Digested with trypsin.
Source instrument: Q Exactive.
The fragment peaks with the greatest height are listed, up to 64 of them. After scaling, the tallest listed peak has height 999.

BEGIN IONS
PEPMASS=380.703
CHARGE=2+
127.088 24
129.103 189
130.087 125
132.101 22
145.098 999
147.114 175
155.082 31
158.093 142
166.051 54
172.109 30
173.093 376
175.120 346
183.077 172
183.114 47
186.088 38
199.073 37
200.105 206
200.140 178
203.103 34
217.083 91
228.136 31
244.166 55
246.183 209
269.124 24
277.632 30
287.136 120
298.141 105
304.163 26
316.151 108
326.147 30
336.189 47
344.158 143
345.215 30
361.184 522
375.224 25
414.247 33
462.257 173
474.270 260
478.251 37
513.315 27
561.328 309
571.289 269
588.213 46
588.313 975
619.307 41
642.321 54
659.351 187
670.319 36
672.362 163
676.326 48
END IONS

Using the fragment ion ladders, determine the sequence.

The precursor, m/z 380.703 with charge state 2+, has neutral mass 759.391 Da.

For the y series, read from the C-terminus and start from water plus a proton (19.018):
y1 175.120: +156.102 = R
y2 304.163: +129.043 = E
y3 361.184: +57.021 = G
y4 474.270: +113.086 = L/I
y5 588.313: +114.043 = N
y6 659.351: +71.038 = A
Last y ion to MH+: 101.05 = T

From the N-terminus, the b series, with one proton (1.007) as its origin:
b2 173.093: +172.086 = possibly A + T
b3 287.136: +114.043 = N

Match = TANIGER, mass (calc.) = 759.388 Da. The steps do not tell L from I, so the letters chosen there are not shown by the ladders.

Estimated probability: 99%
Ion assignments:
175.120	y1+
304.163	y2+
361.184	y3+
474.270	y4+
588.313	y5+
659.351	y6+
173.093	b2+
287.136	b3+
158.093	y1-NH3+
344.158	y3-NH3+
571.289	y5-NH3+
642.321	y6-NH3+
155.082	b2-H2O+
269.124	b3-H2O+
145.098	a2+
186.088	AN internal
200.140	NI-CO internal
228.136	NI internal